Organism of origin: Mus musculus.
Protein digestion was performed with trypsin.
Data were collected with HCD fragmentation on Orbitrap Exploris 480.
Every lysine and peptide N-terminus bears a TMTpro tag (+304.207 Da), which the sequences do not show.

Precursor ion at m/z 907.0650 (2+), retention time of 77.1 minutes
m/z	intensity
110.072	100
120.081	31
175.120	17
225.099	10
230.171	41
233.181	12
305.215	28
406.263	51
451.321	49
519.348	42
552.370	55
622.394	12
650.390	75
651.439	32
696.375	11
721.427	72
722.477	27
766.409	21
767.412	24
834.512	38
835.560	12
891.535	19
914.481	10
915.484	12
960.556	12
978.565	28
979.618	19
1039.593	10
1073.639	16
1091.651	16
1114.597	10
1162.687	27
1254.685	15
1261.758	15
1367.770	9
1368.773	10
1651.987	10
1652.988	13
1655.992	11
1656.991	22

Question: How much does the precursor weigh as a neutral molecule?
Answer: Mass (neutral) 1812.115 Da, computed as (m/z − 1.00728) × 2.

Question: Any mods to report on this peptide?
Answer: Modifications to report: none.

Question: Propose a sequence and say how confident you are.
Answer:
1. TLMALGSLAVTK	0.99

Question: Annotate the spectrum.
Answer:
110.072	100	?
120.081	31	?
175.120	17	?
225.099	10	?
230.171	41	?
233.181	12	?
305.215	28	tag ion
406.263	51	b1
451.321	49	y1
519.348	42	b2
552.370	55	y2
622.394	12	a3
650.390	75	b3
651.439	32	y3
696.375	11	?
721.427	72	b4
722.477	27	y4
766.409	21	?
767.412	24	?
834.512	38	b5
835.560	12	y5
891.535	19	b6
914.481	10	?
915.484	12	?
960.556	12	b7-H2O
978.565	28	b7
979.618	19	y7
1039.593	10	?
1073.639	16	b8-H2O
1091.651	16	b8
1114.597	10	?
1162.687	27	b9
1254.685	15	?
1261.758	15	b10
1367.770	9	?
1368.773	10	?
1651.987	10	?
1652.988	13	?
1655.992	11	?
1656.991	22	?

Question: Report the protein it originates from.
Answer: Transgelin (Tagln, P37804), residues 129 to 140.

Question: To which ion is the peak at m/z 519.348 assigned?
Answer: Ion: b2. m/z: 519.348. Corresponds to the first 2 residues (TL), charge 1+.

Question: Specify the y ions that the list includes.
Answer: y1, y2, y3, y4, y5 and y7.